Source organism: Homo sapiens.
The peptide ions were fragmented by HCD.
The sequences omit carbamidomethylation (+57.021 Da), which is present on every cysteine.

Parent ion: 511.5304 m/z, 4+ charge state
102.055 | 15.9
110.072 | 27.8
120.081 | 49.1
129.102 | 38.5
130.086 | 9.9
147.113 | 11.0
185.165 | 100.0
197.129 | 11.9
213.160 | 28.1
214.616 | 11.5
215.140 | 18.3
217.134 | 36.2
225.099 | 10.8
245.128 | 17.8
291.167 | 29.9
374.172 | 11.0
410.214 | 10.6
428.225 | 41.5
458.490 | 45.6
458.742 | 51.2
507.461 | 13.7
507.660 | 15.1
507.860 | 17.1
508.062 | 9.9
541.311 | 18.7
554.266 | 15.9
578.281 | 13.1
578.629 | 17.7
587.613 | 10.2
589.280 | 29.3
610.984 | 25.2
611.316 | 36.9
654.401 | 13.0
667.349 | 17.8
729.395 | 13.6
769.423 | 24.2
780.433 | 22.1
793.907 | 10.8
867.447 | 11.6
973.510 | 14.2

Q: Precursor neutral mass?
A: Computed: 2042.092 Da. Method: (m/z − 1.00728) × 4.

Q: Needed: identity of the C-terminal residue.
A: Lysine, written K.

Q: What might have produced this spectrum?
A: VLPFEKINEGFDLLHSGK
Confidence: confident, 99%

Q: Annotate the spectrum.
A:
ion	m/z
y1 +K	147.113
y3 +SG	291.167
y4 +H	428.225
y4^2+	214.616
y5 +L	541.311
y7 +DL	769.423
y9 +GF	973.510
y13^2+	729.395
y14^2+ +E	793.907
y15^2+ +F	867.447
y15^3+	578.629
y16^3+ +P	610.984
y16^4+	458.490
b2 +VL	213.160
y1-H2O	129.102
y1-NH3	130.086
y4-H2O	410.214
a2	185.165
int(PF-CO)	217.134
int(HS)	225.099
int(PF)	245.128
int(PFE)	374.172
Imm-E	102.055
Imm-H	110.072
Imm-F	120.081
y16^4+ 13C	458.742
y16^3+ 13C	611.316